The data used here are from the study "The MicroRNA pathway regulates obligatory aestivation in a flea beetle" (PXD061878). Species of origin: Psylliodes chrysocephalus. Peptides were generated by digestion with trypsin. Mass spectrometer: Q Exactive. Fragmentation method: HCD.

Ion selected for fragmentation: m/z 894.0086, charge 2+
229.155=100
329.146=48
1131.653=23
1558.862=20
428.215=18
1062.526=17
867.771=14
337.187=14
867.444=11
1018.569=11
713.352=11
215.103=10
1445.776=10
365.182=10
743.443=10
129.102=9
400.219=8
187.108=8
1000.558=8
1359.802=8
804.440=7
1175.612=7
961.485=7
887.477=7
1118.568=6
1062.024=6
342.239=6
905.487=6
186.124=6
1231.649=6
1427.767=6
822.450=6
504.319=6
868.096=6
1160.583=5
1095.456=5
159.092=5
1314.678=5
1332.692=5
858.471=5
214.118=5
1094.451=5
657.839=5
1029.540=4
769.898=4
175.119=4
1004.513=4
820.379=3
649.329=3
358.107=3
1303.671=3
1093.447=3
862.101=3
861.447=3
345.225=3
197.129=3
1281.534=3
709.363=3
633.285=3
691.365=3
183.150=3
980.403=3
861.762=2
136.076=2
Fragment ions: 229.155: y2 | 342.239: y3 | 1359.802: y14 | 215.103: b2 | 329.146: b3 | 428.215: b4 | 1231.649: b13 | 1332.692: b14 | 1445.776: b15 | 1558.862: b16 | 1314.678: b14-H2O | 657.839: b14-H2O 2+ | 1427.767: b15-H2O | 187.108: a2 | 400.219: a4 | 186.124: internal VN-CO | 197.129: internal VP | 214.118: internal VN
Likeliest peptide: DVNVPVIGGHSGVTIIPL
Chance of being right: 0.90
Close rivals: none found
Theoretical neutral mass: 1785.9989 Da
Precursor mass error: +2.1 ppm
Cleavages seen: 7 of 17
Species: Psylliodes chrysocephalus
Neutral mass: 1786.003 Da
Cleavage: one end was not made by the enzyme